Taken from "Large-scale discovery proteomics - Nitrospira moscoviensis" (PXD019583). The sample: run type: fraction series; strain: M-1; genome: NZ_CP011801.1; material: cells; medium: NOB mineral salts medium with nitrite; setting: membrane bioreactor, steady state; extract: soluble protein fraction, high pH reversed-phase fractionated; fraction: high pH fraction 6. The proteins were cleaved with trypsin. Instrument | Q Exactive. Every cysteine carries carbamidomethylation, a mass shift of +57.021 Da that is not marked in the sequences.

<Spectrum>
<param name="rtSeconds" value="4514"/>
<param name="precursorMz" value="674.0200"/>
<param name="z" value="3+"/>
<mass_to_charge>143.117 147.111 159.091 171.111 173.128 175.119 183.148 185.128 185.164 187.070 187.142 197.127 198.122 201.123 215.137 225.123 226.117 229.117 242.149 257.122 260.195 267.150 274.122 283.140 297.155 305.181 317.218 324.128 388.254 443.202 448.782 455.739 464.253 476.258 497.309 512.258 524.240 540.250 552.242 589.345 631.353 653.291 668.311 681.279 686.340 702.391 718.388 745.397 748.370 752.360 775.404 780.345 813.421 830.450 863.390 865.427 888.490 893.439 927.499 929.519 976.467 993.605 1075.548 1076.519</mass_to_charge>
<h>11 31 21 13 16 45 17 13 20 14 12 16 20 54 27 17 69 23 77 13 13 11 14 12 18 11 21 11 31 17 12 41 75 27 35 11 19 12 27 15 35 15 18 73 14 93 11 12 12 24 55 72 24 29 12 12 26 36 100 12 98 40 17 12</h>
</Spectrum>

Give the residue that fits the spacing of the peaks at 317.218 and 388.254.
Measured gap 71.036 versus residue mass 71.037: a match to alanine (A).

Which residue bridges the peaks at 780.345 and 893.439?
The interval measures 113.094 and matches leucine or isoleucine (L/I), residue mass 113.084.

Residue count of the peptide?
A total of 19 residues.

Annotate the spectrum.
147.111 is y1+ +K | 260.195 is y2+ +I | 317.218 is y3+ +G | 388.254 is y4+ +A | 631.353 is y6+ +GW | 702.391 is y7+ +A | 830.450 is y8+ +Q | 927.499 is y9+ +P | 464.253 is y9++ | 229.117 is b2+ +DI | 552.242 is b5+ +EGH | 681.279 is b6+ +E | 780.345 is b7+ +V | 893.439 is b8+ +L | 813.421 is y8-NH3+ | 455.739 is y9-NH3++ | 976.467 is b9-H2O+ | 1075.548 is b10-H2O+ | 686.340 is b13-H2O++ | 201.123 is a2+ | 524.240 is a5+ | 143.117 is int(GI-CO) | 171.111 is int(GI) | 187.070 is int(EG) | 187.142 is int(LT-CO) | 197.127 is int(VP) | 198.122 is int(PQ-CO) | 215.137 is int(LT) | 226.117 is int(PQ) | 242.149 is int(AGI) | 257.122 is int(QAG) | 297.155 is int(PQA) | 324.128 is int(EGH) | 443.202 is int(QAGW) | 540.250 is int(PQAGW) | 159.091 is immonium W

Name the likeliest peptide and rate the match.
- DIEGHEVLTVPQAGWAGIK - very high, 99%

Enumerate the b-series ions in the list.
b2, b5, b6, b7 and b8.

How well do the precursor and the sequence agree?
The m/z calculates to 674.0215, so the error is -2.2 ppm.

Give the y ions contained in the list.
y1, y2, y3, y4, y6, y7, y8 and y9.

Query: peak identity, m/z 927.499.
m/z 927.499 corresponds to y9+, i.e. the last 9 residues (PQAGWAGIK), charge 1+.